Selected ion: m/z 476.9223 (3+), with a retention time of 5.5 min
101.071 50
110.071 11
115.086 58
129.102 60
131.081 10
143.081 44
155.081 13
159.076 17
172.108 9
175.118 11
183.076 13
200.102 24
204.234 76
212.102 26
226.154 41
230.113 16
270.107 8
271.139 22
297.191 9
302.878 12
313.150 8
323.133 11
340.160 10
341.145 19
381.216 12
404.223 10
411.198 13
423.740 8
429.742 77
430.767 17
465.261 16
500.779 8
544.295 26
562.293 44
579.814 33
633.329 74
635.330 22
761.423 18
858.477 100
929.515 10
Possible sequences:
#1 AAQASAAPKAGTATGR, probability 0.99
PTMs: none; Molecular formula: C58H101N21O21; Precursor error: -2.1 ppm; Taxon: Mus musculus; Measured neutral mass: 1427.745 Da; Termini: one end was not made by the enzyme; Order taken from the database: G11-T12, A13-G15
Fragment ions:
175.12 y1
404.22 y4
562.29 y6
633.33 y7
761.42 y8
381.22 y8++
858.48 y9
429.74 y9++
929.52 y10
465.26 y10++
500.78 y11++
544.30 y12++
579.81 y13++
143.08 b2
271.14 b3
635.33 y14-NH3++
411.20 b5-H2O
115.09 a2
131.08 internal-AS-CO
159.08 internal-AS
172.11 internal-AQ-CO
200.10 internal-AQ
212.10 internal-ASA-H2O
226.15 internal-PK
230.11 internal-ASA
297.19 internal-APK
101.07 imm(Q)

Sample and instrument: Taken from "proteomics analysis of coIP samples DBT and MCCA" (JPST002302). Material from Mus musculus was analysed. The sample: treatment: anti-DBT antibody pull-down. The digestion used trypsin. The spectra come from Q Exactive, and fragmentation was by HCD.